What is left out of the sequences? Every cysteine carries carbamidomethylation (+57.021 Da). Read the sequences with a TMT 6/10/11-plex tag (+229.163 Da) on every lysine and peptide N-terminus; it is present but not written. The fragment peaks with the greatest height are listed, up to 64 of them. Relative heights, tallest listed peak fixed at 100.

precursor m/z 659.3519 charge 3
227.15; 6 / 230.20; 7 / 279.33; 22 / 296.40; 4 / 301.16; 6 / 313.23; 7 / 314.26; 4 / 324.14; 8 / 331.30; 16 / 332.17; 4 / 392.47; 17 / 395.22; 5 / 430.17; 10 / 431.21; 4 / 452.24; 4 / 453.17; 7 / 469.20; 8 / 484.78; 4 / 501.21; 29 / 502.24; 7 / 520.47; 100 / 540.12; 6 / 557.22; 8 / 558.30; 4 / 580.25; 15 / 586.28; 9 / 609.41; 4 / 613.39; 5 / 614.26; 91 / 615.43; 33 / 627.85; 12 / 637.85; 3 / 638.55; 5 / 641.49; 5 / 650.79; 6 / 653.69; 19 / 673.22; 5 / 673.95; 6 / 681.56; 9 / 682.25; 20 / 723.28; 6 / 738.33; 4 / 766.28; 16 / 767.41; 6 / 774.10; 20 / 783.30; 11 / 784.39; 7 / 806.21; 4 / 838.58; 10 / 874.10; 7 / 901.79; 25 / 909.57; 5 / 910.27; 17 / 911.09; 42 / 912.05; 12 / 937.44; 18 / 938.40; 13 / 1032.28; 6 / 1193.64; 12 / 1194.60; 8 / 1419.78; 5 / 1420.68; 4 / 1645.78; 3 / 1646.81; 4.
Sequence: AEAIPPEAGQPEPERR
Estimated confidence: secure
Modifications: only the fixed ones | Formula: C82[13C]4H139N24[15N]O28 | Bond coverage: 10 of 15 | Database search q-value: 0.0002 | Taxon: Paratrimastix pyriformis | Stretches of unproven order: P5-E7, G9-Q10, P11-E12, P13-E14
Annotated peaks: 279.33: y4²⁺, 301.16: b1, 313.23: y2-H2O, 331.30: y2, 392.47: y6²⁺, 430.17: b2, 431.21: b2 M+1, 469.20: b7²⁺, 484.78: y8²⁺, 501.21: b3, 502.24: b3 M+1, 520.47: y9²⁺, 540.12: y4-NH3, 557.22: y4, 558.30: y4 M+1, 586.28: a4, 614.26: b4, 615.43: b4 M+1, 682.25: y12²⁺, 738.33: y13²⁺, 766.28: y6-NH3, 767.41: y6-NH3 M+1, 774.10: y14²⁺, 783.30: y6, 784.39: y6 M+1, 838.58: y15²⁺, 901.79: b15²⁺, 937.44: b7, 938.40: b7 M+1, 1193.64: b10, 1194.60: b10 M+1, 1419.78: b12, 1420.68: b12 M+1, 1645.78: b14, 1646.81: b14 M+1

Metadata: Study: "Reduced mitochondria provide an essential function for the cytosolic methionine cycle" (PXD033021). The sample was taken from Paratrimastix pyriformis. Peptides were produced with trypsin as the protease. Fragmentation was carried out by CID, with Orbitrap Fusion as the instrument. Fragment masses are of low resolution, good to about 0.5 m/z.